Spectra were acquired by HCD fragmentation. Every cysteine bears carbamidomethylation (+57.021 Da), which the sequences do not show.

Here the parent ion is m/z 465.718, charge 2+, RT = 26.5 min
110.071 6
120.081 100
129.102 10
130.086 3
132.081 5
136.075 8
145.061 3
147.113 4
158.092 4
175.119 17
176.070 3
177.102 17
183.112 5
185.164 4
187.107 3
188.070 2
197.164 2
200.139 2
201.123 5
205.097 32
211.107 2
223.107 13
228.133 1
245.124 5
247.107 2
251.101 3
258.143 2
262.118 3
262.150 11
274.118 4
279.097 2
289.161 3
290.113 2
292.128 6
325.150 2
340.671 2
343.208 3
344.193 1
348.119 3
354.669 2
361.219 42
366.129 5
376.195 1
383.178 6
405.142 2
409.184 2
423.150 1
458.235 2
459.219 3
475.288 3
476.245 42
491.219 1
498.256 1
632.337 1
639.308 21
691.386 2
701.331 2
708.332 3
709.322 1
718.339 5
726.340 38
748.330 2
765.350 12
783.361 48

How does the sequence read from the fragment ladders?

The precursor's neutral mass is 929.421 Da, given m/z 465.718 and charge 2+.

Stepping through the y ions from the C-terminus, beginning from water plus a proton (19.018):
y1 175.119: +156.101 = R
y2 262.150: +87.031 = S
y3 361.219: +99.069 = V
y4 476.245: +115.026 = tentatively D
y5 639.308: +163.063 = Y
y6 726.340: +87.032 = S
y7 783.361: +57.021 = G
From the last y ion to the whole peptide (MH+): 147.07 = F

For the b series, read from the N-terminus and start from a proton (1.007):
b2 205.097: +204.090 = perhaps F + G (order unknown)
b3 292.128: +87.031 = S

Together the steps give FGSY[gap 115.026]VSR, with each open stretch written as its mass.

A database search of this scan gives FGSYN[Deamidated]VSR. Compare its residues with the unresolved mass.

- N[Deamidated]: calculated 115.027, observed 115.026
Whole peptide: calculated 929.424 Da, measured 929.421.

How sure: 99%
Peaks accounted for:
- F immonium, 120.081
- Y immonium, 136.075
- int(GS), 145.061
- y1-NH3, 158.092
- y1, 175.119
- a2, 177.102
- int(VS), 187.107
- b2, 205.097
- int(SY-CO), 223.107
- y2-NH3, 245.124
- int(SY), 251.101
- y2, 262.150
- b3-H2O, 274.118
- int(YN[Deamidated]), 279.097
- b3, 292.128
- y3-H2O, 343.208
- y3-NH3, 344.193
- int(SYN[Deamidated]-H2O), 348.119
- y6-H2O^2+, 354.669
- y3, 361.219
- int(SYN[Deamidated]), 366.129
- y7-H2O^2+, 383.178
- int(GSYN[Deamidated]), 423.150
- y4-H2O, 458.235
- y4-NH3, 459.219
- y4, 476.245
- y5, 639.308
- y6-H2O, 708.332
- y6, 726.340
- y7-H2O, 765.350
- y7, 783.361